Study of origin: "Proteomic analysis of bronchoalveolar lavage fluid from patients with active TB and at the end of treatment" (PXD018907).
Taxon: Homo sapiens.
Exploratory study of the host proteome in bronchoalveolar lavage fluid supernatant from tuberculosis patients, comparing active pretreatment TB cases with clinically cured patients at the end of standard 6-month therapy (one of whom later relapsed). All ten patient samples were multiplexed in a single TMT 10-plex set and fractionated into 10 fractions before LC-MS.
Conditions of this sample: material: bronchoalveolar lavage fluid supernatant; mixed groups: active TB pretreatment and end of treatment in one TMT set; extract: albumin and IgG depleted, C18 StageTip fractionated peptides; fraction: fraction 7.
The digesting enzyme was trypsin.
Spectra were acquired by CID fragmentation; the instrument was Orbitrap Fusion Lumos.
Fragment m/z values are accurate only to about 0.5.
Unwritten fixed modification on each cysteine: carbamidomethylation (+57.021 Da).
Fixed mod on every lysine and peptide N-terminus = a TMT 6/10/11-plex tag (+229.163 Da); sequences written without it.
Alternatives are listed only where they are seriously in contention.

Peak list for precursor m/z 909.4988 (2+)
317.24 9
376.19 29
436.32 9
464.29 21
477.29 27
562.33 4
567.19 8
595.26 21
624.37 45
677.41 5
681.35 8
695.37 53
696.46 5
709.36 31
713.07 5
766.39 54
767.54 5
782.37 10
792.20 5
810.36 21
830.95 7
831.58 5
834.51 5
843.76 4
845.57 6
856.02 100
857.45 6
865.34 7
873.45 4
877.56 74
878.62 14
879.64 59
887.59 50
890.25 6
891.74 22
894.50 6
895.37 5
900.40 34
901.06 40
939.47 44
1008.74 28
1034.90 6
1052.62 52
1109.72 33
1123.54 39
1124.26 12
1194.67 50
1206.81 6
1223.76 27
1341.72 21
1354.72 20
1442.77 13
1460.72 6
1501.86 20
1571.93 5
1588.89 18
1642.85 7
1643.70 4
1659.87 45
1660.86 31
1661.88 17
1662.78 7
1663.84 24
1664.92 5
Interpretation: SFMNTELAAFTK (0.99)
Formula: C77[13C]8H134N16[15N]2O23S
Backbone bonds with an ion: 11 of 11
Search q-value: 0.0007
Protein match: Protein S100-A11 (S100A11, P31949)
Residues: 41-52
Taxon: Homo sapiens
Neutral mass: 1816.983 Da
Residues the ladder does not order: none
Assigned peaks:
- b1, 317.24
- y1, 376.19
- a2, 436.32
- b2, 464.29
- y2, 477.29
- a3, 567.19
- b3, 595.26
- y3, 624.37
- y4-H2O, 677.41
- a4, 681.35
- y4, 695.37
- y4 isotope, 696.46
- b4, 709.36
- y5, 766.39
- y5 isotope, 767.54
- a5, 782.37
- b5, 810.36
- y6, 879.64
- precursor-H2O++, 900.40
- b6, 939.47
- y7, 1008.74
- b7, 1052.62
- y8, 1109.72
- b8, 1123.54
- b9, 1194.67
- y9-NH3, 1206.81
- y9, 1223.76
- b10, 1341.72
- y10, 1354.72
- b11, 1442.77
- y11, 1501.86